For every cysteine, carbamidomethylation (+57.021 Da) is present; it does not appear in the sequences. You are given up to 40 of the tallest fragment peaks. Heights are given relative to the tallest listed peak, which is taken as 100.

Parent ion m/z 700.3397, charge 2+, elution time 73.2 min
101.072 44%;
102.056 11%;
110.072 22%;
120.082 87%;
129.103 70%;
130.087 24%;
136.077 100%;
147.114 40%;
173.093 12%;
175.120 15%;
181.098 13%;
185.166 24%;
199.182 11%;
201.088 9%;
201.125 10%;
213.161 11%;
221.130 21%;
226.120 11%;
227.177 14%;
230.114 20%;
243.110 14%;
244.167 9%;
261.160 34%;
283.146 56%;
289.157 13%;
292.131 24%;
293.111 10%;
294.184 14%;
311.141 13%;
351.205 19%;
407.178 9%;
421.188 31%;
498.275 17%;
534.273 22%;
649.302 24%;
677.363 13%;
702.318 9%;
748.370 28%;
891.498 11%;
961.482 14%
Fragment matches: 147.114 [y1 +K]; 261.160 [y2 +N]; 421.188 [y3 +C]; 534.273 [y4 +I]; 649.302 [y5 +D]; 748.370 [y6 +V]; 961.482 [y8 +NV]; 311.141 [b2 +FY]; 129.103 [y1-18]; 130.087 [y1-17]; 283.146 [a2]; 243.110 [internal-QN]; 292.131 [internal-YQ]; 101.072 [Q immonium]; 120.082 [F immonium]; 136.077 [Y immonium]
Suggested sequence: FYQNVVDICNK
Reliability: 99%
Modifications: only the fixed ones | Molecular formula: C62H94N16O19S | Calculated monoisotopic mass: 1398.6602 Da | Error: +3.3 ppm | Backbone bonds with an ion: 8 of 10 | From protein: Mitochondrial 15S rRNA processing factor CCM1 (PPR4, A0A1D8PN34) | Organism: Candida albicans

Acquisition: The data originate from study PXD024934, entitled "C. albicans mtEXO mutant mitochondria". Sample source (organism): Candida albicans. Digest: trypsin. Instrument: LTQ Orbitrap Elite (fragmentation by HCD).